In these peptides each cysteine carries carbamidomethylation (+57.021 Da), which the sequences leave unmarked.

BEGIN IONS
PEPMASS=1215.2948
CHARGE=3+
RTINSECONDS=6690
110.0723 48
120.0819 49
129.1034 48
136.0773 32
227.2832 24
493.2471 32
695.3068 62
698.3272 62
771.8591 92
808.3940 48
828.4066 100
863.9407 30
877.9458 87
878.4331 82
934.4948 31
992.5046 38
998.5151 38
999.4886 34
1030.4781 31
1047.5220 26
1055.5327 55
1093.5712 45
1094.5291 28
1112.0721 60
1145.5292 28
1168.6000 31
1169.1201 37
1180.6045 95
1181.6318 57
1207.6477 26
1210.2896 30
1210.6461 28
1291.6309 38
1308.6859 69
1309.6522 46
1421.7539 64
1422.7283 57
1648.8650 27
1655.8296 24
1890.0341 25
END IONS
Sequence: KEDELNSVDDIHFLVLQNLIQSTLALSDSQMK
How sure: fairly high
PTMs: none; Chemical formula: C158H259N41O55S; Source protein: General transcription factor 3C polypeptide 1 (GTF3C1, Q12789); Protein positions: 1414-1445; Neutral mass: 3642.863 Da; Order not fixed by the main ion series: K1-D9, D10-H12, L24-A25, S27-D28, S29-K32
Ions assigned: 110.0723 is imm. H, 120.0819 is imm. F, 129.1034 is y1-H2O, 493.2471 is y4, 695.3068 is y6, 698.3272 is b12 2+, 771.8591 is b13 2+, 808.3940 is y7, 828.4066 is b14 2+, 877.9458 is b15 2+, 934.4948 is b16 2+, 992.5046 is y9, 998.5151 is b17 2+, 1030.4781 is b9, 1055.5327 is b18 2+, 1093.5712 is y10, 1112.0721 is b19 2+, 1168.6000 is b20 2+, 1180.6045 is y11, 1291.6309 is y12-NH3, 1421.7539 is y13, 1648.8650 is y15, 1655.8296 is b14, 1890.0341 is y17

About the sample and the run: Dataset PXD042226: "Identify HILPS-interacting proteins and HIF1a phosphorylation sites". The sample under study is from Homo sapiens. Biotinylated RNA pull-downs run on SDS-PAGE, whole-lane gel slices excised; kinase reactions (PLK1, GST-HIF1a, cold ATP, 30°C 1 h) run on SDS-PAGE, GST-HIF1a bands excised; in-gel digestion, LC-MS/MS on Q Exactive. Proteins were digested with trypsin. Acquisition: HCD on Q Exactive.